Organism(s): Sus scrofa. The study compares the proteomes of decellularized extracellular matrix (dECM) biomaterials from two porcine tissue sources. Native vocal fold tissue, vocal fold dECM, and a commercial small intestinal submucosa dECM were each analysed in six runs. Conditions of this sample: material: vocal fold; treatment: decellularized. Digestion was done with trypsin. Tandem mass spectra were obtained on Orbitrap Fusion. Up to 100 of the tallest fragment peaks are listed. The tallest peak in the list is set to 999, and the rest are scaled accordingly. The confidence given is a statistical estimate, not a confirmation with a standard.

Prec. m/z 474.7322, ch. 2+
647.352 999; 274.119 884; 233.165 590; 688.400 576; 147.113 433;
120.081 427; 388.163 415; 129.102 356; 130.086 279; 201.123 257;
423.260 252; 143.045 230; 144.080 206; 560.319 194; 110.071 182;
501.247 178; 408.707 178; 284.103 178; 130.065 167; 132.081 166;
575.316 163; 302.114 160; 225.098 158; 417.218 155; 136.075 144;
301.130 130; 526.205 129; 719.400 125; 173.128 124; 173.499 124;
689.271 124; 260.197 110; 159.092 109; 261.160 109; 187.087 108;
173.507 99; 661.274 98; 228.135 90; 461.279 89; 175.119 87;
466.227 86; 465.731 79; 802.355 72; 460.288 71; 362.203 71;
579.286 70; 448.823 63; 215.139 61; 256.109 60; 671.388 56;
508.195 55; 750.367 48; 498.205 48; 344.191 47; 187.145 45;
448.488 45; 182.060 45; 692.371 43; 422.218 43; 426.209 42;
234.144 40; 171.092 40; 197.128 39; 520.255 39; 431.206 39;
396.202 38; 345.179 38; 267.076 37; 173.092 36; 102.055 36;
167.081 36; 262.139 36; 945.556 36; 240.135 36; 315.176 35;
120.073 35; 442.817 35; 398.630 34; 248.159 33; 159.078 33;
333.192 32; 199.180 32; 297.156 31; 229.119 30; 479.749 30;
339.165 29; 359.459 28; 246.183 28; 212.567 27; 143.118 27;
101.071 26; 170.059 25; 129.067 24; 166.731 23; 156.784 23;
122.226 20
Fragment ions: 147.113 is y1 +K, 260.197 is y2 +L, 423.260 is y3 +Y, 560.319 is y4 +H, 647.352 is y5 +S, 417.218 is y6^2+ +W, 302.114 is b2 +DW, 526.205 is b4 +SH, 689.271 is b5 +Y, 802.355 is b6 +L, 129.102 is y1-H2O, 130.086 is y1-NH3, 315.176 is y5-H2O^2+, 408.707 is y6-NH3^2+, 284.103 is b2-H2O, 508.195 is b4-H2O, 274.119 is a2, 661.274 is a5, 465.731 is p-H2O^2+, 225.098 is int SH, 301.130 is int HY, 388.163 is int SHY, 501.247 is int SHYL, 110.071 is imm(H), 136.075 is imm(Y), 159.092 is imm(W)
Best hit: DWSHYLK
ID confidence: 99%
PTMs: none
Elemental formula: C45H61N11O12
Calculated monoisotopic mass: 947.4501 Da
Precursor error: -0.3 ppm
Explained intensity: 51%
Bonds covered: 6 of 6
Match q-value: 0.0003
Taxon: Sus scrofa
Observed mass: 947.450 Da